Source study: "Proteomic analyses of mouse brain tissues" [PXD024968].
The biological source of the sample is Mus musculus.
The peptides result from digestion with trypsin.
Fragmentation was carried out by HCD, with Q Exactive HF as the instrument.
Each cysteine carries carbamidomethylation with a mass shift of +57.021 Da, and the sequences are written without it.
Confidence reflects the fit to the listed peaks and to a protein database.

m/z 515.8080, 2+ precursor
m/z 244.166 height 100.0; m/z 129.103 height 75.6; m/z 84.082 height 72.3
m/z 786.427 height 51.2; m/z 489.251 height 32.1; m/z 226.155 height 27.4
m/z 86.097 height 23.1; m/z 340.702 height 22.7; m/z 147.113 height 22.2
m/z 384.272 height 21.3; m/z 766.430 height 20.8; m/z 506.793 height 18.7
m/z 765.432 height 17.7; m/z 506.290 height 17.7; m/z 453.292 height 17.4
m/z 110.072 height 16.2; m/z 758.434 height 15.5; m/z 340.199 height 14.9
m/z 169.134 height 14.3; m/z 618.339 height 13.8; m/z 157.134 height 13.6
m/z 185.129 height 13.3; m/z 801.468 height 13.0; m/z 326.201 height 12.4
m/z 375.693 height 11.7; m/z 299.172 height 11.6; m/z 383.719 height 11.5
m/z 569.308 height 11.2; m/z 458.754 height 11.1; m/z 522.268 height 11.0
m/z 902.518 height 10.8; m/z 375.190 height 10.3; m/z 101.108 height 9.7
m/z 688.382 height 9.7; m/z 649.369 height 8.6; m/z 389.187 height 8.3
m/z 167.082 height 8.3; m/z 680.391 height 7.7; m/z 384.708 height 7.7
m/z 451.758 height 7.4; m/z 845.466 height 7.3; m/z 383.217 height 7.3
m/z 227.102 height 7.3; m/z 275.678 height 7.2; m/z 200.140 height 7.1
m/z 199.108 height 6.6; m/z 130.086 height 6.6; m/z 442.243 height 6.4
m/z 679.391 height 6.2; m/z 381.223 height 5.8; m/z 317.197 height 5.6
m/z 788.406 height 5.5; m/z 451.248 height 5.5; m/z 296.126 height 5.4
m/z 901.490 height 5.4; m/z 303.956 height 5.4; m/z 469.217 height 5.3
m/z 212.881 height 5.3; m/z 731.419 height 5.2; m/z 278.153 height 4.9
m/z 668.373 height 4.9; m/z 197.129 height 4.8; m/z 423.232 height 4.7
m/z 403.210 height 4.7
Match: KTLAKPNMK
How sure: 0.99
Mods: none | Molecular formula: C45H83N13O12S | Calculated monoisotopic mass: 1029.6005 Da | Precursor error: +0.9 ppm | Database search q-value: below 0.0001 | Neutral mass: 1029.601 Da
Fragment assignments:
- 84.082: imm(K-NH3)
- 86.097: imm(L/I)
- 101.108: a1
- 129.103: y1-H2O
- 130.086: y1-NH3
- 147.113: y1
- 278.153: y2
- 451.758: y8^2
- 489.251: y4
- 688.382: y6
- 801.468: y7
- 902.518: y8